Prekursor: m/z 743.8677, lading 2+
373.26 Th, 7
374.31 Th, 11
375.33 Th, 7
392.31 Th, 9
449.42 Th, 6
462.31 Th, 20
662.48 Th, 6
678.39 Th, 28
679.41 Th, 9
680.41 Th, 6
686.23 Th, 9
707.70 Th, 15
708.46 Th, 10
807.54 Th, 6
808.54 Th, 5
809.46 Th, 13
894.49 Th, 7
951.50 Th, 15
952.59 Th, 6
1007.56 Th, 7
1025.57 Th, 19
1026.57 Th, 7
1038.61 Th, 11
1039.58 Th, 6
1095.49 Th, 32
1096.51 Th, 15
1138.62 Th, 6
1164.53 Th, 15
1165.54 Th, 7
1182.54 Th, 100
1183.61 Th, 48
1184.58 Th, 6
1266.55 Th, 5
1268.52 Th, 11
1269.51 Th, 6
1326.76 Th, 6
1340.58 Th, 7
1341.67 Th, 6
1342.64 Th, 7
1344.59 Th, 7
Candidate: [iTRAQ8plex]-SGSGSESELSSR, probability 0.99
PTMs: an iTRAQ 8-plex tag on the N-terminus
Formula: C51[13C]7H99N18[15N]O26
Monoisotopic mass: 1485.7214 Da
Share of listed intensity explained: 44%
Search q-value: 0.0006
From protein: Dishevelled segment polarity protein 2 (Dvl2, D3ZB71)
Residues: 616-627
Residues whose order the peaks leave open: S7-E8, S10-R12
Annotation:
m/z 462.31: y4
m/z 678.39: y6
m/z 807.54: y7
m/z 894.49: y8
m/z 951.50: y9
m/z 1038.61: y10
m/z 1095.49: y11
m/z 392.31: b1
m/z 449.42: b2
m/z 680.41: b5
m/z 809.46: b6
m/z 1025.57: b8
m/z 1138.62: b9
m/z 662.48: b5-H2O
m/z 1007.56: b8-H2O
m/z 679.41: y6 isotope
m/z 952.59: y9 isotope
m/z 1026.57: b8 isotope
m/z 1039.58: y10 isotope
m/z 1096.51: y11 isotope

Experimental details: Organism(s): Rattus rattus. Recorded for this sample: material: INS-1E insulinoma cells; strain: INS-1E. Digestion of the proteins employed trypsin. The fragmentation method was CID, and the measurements were made on LTQ Orbitrap Velos. Fragment tolerance: 0.5 m/z.